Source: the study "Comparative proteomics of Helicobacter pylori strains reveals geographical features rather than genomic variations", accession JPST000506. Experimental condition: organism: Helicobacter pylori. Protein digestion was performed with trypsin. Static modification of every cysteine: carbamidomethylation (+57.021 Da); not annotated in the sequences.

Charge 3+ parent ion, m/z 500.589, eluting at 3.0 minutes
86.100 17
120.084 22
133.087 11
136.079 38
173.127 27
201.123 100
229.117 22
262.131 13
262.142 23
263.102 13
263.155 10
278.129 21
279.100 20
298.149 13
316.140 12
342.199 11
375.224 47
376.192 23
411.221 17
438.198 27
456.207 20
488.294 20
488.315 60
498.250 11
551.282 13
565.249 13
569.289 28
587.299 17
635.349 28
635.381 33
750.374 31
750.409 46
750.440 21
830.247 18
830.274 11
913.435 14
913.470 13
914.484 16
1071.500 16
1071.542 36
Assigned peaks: 262.142 [y2], 375.224 [y3], 488.315 [y4], 635.381 [y5], 750.409 [y6], 913.470 [y7], 1071.542 [y9], 229.117 [b2], 587.299 [b6], 750.374 [b7], 411.221 [b4-H2O], 498.250 [b5-H2O], 569.289 [b6-H2O], 201.123 [a2], 263.102 [int DF], 279.100 [int YD], 376.192 [int DFL], 86.100 [L/I immonium], 120.084 [F immonium], 136.079 [Y immonium]
Proposed sequence: DLSLSAYDFLIDK
Reliability: 0.99
PTMs: none
Elemental formula: C69H106N14O23
Calculated mass: 1498.7555 Da
Intensity explained: 65%
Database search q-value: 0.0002
Precursor neutral mass: 1498.745 Da